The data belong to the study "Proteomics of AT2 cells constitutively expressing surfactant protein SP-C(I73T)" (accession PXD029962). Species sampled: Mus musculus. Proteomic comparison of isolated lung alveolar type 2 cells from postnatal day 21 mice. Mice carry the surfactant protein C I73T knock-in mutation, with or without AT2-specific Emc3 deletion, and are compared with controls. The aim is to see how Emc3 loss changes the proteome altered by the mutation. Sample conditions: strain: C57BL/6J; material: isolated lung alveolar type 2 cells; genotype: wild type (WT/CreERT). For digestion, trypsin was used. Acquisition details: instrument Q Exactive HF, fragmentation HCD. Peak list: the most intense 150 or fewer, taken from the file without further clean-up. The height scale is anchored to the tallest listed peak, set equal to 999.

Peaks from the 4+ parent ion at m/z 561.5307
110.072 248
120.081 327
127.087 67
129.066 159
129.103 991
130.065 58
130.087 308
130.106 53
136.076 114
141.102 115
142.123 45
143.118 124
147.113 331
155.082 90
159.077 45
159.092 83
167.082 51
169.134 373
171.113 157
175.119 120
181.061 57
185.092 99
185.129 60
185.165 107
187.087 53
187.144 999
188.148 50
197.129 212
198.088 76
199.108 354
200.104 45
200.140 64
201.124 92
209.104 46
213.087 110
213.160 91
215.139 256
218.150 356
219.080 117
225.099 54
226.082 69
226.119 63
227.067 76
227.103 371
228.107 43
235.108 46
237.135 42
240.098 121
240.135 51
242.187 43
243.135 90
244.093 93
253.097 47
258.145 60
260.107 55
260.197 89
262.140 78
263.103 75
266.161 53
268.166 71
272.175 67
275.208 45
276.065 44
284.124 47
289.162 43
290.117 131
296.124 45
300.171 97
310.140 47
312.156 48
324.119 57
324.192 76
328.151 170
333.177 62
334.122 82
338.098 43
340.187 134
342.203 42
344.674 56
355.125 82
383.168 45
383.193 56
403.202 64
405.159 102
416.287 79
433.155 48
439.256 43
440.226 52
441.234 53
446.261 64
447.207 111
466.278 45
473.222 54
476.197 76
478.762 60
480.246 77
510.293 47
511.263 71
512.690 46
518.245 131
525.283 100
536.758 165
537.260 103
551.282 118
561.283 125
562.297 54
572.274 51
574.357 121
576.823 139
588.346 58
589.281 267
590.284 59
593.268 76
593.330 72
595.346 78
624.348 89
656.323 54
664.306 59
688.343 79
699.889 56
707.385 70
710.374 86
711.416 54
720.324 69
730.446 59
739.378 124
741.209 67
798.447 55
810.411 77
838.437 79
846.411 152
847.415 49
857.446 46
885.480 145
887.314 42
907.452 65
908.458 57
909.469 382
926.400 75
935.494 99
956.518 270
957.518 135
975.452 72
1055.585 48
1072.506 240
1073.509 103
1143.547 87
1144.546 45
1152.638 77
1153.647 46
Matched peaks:
y1-H2O 129.103
y2 218.150
y1 147.113
y1-NH3 130.087
y9 956.518
b5 589.281
imm. H 110.072
y8 885.480
y11²⁺ 576.823
y9 13C 957.518
internal M[Oxidation]AA 290.117
b4 518.245
a5 561.283
y5 574.357
b3 447.207
internal WM[Oxidation]A 405.159
b5-CH4SO 525.283
b2 300.171
y2-NH3 201.124
imm. W 159.092
y11 1152.638
internal WM[Oxidation]AA 476.197
internal PVA 268.166
b6 720.324
a2 272.175
y2-H2O 200.140
y4 446.261
y3 333.177
internal VAS 258.145
y9²⁺ 478.762
b5 13C 590.284
internal DPVA 383.193
y7 798.447
b6-CH4SO 656.323
y6 711.416
y1-H2O 13C 130.106
internal SSHK 440.226
internal VAS-H2O 240.135
internal DPV 312.156
y10 1055.585
y11 13C 1153.647
internal ASSH 383.168
internal SHKI 466.278
Shortlist:
  LWM[Oxidation]AAMQQDPVASSHKIDAK (0.99)
Molecular formula: C97H155N27O30S2; Calculated monoisotopic mass: 2242.0875 Da; Precursor error: +2.8 ppm; Share of listed intensity explained: 34%; Bonds covered: 16 of 19; Organism: Mus musculus; Observed mass: 2242.094 Da; Order taken from the database: L1-W2, Q7-D9
Apparently also in the isolation window: TPEIVAPESAHAAFDK, 3+, precursor 561.62. Ions: b2 199.108, y2 262.140, b3 328.151, b4 441.234, y4 480.246, y5 551.282, y6 688.343, y8 846.411, y9 975.452, y10 1072.506, y11 1143.547